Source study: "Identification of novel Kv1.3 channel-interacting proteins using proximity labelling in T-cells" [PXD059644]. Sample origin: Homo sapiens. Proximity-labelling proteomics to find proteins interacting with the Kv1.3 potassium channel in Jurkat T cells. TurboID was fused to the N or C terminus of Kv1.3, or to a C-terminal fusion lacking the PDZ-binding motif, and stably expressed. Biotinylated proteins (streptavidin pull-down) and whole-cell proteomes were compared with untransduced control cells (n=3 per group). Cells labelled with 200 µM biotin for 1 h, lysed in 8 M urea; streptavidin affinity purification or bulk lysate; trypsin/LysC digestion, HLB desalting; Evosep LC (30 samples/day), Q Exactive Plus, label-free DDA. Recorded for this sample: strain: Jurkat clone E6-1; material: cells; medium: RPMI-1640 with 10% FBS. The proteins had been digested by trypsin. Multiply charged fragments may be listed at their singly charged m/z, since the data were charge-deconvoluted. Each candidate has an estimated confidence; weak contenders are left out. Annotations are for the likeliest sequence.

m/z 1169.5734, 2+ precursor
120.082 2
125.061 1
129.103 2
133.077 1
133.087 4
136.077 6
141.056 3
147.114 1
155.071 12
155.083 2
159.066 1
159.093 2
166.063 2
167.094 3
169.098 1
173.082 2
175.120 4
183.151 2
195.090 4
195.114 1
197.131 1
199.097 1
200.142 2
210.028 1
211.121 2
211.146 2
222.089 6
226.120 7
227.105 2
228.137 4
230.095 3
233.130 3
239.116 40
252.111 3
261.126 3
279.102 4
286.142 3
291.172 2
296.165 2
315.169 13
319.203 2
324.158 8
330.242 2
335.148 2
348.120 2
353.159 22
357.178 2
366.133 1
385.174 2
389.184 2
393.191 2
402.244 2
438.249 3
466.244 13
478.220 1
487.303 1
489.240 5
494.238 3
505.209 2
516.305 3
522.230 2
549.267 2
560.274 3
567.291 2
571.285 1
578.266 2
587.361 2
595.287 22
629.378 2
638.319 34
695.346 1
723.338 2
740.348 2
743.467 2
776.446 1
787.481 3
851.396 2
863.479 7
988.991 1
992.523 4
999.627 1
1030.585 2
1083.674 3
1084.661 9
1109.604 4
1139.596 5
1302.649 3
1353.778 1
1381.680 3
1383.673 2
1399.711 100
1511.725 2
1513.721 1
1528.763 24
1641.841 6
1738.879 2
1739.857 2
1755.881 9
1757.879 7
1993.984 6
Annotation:
m/z 175.120: y1
m/z 402.244: y3
m/z 629.378: y5
m/z 776.446: y6
m/z 863.479: y7
m/z 992.523: y8
m/z 1139.596: y9
m/z 1302.649: y10
m/z 1399.711: y11
m/z 1528.763: y12
m/z 1641.841: y13
m/z 1755.881: y14
m/z 1993.984: y16
m/z 1511.725: y12-NH3
m/z 988.991: y16-NH3²⁺
m/z 335.148: THN-H2O internal
m/z 353.159: THN internal
m/z 357.178: NLE internal
m/z 466.244: THNL internal
m/z 494.238: HNLE internal
m/z 120.082: imm. F
m/z 136.077: imm. Y
Putative peptide: STRTHNLEPYFESFINNLR
Reliability: probable, 90%
Other possibilities: none close
Formula: C104H156N30O32
Matched intensity: 42%
Cleavages seen: 13 of 18
From protein: Keratin, type II cytoskeletal 1 (KRT1, P04264)
Location: 221-239
Species: Homo sapiens